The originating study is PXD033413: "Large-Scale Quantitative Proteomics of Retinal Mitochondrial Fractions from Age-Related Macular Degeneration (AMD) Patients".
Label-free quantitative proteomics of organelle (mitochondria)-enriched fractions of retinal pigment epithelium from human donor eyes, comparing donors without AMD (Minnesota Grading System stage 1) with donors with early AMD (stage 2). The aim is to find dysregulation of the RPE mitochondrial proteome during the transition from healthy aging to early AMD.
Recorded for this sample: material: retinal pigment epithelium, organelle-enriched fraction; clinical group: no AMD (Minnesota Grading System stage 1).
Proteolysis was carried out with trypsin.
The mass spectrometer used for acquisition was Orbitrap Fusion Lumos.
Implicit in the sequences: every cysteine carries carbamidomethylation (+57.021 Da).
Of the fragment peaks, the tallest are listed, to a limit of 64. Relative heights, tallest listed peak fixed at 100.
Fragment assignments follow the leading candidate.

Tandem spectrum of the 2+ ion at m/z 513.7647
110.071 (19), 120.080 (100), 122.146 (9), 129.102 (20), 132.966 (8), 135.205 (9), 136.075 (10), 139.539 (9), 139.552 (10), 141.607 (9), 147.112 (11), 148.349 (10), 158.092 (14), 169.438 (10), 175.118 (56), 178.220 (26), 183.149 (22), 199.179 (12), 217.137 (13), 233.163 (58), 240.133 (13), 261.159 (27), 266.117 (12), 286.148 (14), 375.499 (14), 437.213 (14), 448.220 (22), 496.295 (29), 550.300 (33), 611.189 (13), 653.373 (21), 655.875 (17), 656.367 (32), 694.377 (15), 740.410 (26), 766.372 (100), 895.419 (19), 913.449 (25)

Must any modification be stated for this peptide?
None to report.

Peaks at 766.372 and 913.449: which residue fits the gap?
The spacing comes out at 147.077. That corresponds to phenylalanine (F), residue mass 147.068.

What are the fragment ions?
* 175.118 = y1 +R
* 437.213 = y3 +FD
* 550.300 = y4 +L
* 766.372 = y6 +TD
* 913.449 = y7 +F
* 261.159 = b2 +LF
* 158.092 = y1-NH3
* 895.419 = y7-H2O
* 448.220 = y7-H2O^2
* 233.163 = a2
* 120.080 = Imm-F

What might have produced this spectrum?
#1 LFTDLFDR, 0.99

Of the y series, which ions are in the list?
y1, y3, y4, y6 and y7.